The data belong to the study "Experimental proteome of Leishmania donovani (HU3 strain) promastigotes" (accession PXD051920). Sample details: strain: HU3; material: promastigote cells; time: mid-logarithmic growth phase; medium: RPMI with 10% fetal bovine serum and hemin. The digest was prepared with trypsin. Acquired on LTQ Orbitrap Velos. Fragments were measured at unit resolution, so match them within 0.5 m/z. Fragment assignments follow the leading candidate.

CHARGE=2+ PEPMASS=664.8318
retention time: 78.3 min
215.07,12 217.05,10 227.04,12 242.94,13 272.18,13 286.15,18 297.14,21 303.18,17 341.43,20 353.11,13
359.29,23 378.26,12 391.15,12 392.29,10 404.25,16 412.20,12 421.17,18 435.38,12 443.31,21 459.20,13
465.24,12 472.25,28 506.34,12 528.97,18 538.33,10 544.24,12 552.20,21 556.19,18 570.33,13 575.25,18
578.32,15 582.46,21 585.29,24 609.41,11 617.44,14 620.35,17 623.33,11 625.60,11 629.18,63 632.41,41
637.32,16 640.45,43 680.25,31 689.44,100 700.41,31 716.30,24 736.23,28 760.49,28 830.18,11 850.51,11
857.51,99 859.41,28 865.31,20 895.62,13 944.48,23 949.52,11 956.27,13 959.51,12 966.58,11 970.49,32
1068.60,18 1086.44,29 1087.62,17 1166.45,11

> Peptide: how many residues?
Residue count: 12.

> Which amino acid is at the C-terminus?
Lysine (K)

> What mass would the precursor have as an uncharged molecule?
1327.649 Da, the result of (m/z minus 1.00728) times 2.

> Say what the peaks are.
632.41 y5; 689.44 y6; 760.49 y7; 857.51 y8; 1086.44 y10; 472.25 b4; 640.45 b6; 895.62 b9; 1068.60 y10-H2O; 552.20 b5-NH3; 623.33 b6-NH3; 1087.62 y10+i

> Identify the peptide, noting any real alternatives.
LEDNPAGPTTWK (0.99)